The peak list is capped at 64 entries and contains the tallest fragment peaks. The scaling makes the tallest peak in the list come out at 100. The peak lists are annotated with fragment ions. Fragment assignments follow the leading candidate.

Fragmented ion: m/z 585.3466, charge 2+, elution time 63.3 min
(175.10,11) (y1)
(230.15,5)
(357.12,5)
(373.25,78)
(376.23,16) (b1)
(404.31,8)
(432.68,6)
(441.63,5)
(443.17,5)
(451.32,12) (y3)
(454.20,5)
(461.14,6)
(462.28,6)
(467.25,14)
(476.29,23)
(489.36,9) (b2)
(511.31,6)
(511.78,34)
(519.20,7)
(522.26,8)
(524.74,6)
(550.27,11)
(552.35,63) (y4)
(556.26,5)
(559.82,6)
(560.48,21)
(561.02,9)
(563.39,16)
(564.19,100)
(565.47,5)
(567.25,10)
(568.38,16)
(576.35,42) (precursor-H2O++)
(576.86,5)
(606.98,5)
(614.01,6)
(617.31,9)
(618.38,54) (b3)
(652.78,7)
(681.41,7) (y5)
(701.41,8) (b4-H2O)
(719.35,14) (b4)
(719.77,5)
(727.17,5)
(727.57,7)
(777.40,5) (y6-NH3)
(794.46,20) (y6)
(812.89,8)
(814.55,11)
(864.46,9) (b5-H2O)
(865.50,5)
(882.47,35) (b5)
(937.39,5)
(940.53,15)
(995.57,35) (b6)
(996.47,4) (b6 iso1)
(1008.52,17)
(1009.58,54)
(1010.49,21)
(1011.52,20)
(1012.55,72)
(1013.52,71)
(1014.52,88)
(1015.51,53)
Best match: (+304.21)-AIETYIR (prob. 0.99)
Elemental formula: C47[13C]7H89N11[15N]2O15 | Monoisotopic mass: 1168.6777 Da | Mass error: +0.8 ppm | Matched intensity: 27% | Cleavages seen: 6 of 6 | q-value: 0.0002 | Source protein: Methionine aminopeptidase (map, A0A291QEH5) | Organism: Streptomyces formicae | Stretches of unproven order: none

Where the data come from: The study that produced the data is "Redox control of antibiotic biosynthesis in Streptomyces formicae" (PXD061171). Organism(s): Streptomyces formicae. Recorded for this sample: material: whole-cell biomass; medium: SFM agar; time: 5 days growth. Digestion: trypsin. Setup: Orbitrap Eclipse, CID. Fragment masses are of low resolution, good to about 0.5 m/z.